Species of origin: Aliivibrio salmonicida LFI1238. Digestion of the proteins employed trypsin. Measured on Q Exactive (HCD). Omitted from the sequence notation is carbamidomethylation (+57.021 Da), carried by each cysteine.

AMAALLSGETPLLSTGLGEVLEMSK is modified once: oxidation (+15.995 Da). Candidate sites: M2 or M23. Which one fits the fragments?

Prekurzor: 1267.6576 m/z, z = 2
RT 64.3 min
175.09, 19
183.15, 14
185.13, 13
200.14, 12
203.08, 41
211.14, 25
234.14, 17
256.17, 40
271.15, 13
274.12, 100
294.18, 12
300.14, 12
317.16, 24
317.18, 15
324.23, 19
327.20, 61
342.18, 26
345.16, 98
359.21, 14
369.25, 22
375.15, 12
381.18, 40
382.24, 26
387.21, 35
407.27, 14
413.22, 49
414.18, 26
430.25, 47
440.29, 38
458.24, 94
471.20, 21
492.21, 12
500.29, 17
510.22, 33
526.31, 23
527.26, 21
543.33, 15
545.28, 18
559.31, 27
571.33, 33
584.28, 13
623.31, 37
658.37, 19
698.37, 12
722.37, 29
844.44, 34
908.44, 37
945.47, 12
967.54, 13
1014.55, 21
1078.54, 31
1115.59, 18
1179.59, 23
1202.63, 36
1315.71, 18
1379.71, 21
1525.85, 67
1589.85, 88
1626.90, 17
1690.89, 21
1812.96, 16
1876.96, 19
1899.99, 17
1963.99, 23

AMAALLSGETPLLSTGLGEVLEM[Oxidation]SK, modified at M23. Agreement with b(3) at 274.12, b(4) at 345.16 and b(5) at 458.24 is found for M23 but not for M2.

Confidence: 99%
Peak identities: 274.12: b(3) | 345.16: b(4) | 458.24: b(5) | 1589.85: y(15) | 1525.85: y(15)-CH4SO | 430.25: a(5) | 203.08: b(2) | 256.17: internal AAL | 381.18: y(3) | 623.31: y(5) | 908.44: y(8) | 1202.63: y(12)-CH4SO | 387.21: internal MAAL | 844.44: y(8)-CH4SO | 571.33: b(6) | 510.22: y(4) | 1078.54: y(10) | 722.37: y(6) | 559.31: y(5)-CH4SO | 211.14: internal PL | 317.16: a(4) | 1179.59: y(11) | 1963.99: y(19) | 369.25: internal AALL | 1379.71: y(13) | 1690.89: y(16) | 1014.55: y(10)-CH4SO | 324.23: internal PLL | 1876.96: y(18) | 175.09: a(2) | 1115.59: y(11)-CH4SO | 1315.71: y(13)-CH4SO | 1626.90: y(16)-CH4SO | 1899.99: y(19)-CH4SO | 234.14: y(2) | 1812.96: y(18)-CH4SO | 543.33: a(6) | 317.18: y(3)-CH4SO | 183.15: internal PL-CO | 185.13: internal AL | 375.15: internal SGET | 945.47: b(10) | 492.21: y(4)-H2O